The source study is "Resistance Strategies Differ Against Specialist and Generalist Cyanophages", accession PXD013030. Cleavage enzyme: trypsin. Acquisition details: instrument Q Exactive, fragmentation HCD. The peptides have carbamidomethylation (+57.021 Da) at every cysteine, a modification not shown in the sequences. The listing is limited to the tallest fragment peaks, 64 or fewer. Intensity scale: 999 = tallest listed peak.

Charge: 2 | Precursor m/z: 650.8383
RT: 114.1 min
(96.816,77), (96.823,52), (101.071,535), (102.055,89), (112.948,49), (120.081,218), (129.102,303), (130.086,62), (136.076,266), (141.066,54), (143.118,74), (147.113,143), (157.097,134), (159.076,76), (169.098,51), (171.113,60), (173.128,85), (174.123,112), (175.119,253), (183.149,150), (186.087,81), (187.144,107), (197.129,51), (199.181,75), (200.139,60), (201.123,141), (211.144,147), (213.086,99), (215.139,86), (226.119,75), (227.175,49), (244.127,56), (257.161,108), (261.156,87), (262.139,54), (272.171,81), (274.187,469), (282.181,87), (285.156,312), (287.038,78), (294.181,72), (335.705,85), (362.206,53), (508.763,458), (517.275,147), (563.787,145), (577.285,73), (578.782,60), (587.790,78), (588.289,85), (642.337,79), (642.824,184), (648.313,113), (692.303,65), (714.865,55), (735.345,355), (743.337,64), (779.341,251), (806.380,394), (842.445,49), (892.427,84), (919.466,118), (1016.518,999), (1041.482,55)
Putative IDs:
#1 VGQPLASMGADVR - 0.99
Modified residues: none
Molecular formula: C54H93N17O18S
Theoretical neutral mass: 1299.6605 Da
Mass error: +1.2 ppm
Intensity explained: 59%
Bond coverage: 9 of 12
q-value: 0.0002
Measured neutral mass: 1299.662 Da
Order not shown by the fragments: V1-G2, G9-D11
Peaks accounted for:
ion	m/z
y1	175.119
y2	274.187
y5	517.275
y6	648.313
y7	735.345
y8	806.380
y9	919.466
y10	1016.518
y10^2+	508.763
b2	157.097
b3	285.156
y11-H2O^2+	563.787
a2	129.102
a3	257.161
internal-AS-H2O	141.066
internal-AS	159.076
internal-PL-CO	183.149
internal-GQ	186.087
internal-PL	211.144
internal-QP	226.119
internal-PLA	282.181
imm Q	101.071